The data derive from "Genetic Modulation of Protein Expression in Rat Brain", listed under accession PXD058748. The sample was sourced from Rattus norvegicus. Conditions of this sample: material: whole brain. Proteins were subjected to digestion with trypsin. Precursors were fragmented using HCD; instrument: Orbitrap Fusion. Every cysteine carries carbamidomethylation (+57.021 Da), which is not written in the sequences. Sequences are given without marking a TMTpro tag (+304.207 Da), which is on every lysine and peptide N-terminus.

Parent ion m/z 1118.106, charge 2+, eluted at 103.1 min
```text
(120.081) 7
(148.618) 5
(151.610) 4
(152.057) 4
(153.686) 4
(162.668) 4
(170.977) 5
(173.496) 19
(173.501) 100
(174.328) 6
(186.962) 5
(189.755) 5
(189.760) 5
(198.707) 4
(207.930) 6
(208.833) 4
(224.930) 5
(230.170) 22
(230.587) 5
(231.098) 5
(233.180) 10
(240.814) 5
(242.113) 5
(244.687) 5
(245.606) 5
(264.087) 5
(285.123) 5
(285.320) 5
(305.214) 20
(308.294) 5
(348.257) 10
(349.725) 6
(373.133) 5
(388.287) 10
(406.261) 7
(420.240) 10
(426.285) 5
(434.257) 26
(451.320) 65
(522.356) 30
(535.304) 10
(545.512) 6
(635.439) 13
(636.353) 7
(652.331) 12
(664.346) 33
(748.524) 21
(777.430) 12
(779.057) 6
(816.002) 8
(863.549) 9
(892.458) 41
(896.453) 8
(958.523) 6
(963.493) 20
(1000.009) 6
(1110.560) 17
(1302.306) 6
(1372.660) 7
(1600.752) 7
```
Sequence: ETELDAFFDDLLAK
ID confidence: secure
Mods: only the fixed ones
Calculated monoisotopic mass: 2234.1968 Da
Explained intensity: 48%
Bonds covered: 12 of 13
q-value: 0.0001
Species: Rattus norvegicus
Neutral mass: 2234.197 Da
Order not fixed by the main ion series: F8-D9
What each peak is:
120.081 → Imm-F
231.098 → internal-TE
305.214 → cleaved tag
406.261 → a1
434.257 → b1
451.320 → y1
522.356 → y2
535.304 → b2
635.439 → y3
636.353 → a3
664.346 → b3
748.524 → y4
777.430 → b4
863.549 → y5
892.458 → b5
963.493 → b6
1110.560 → b7
1372.660 → b9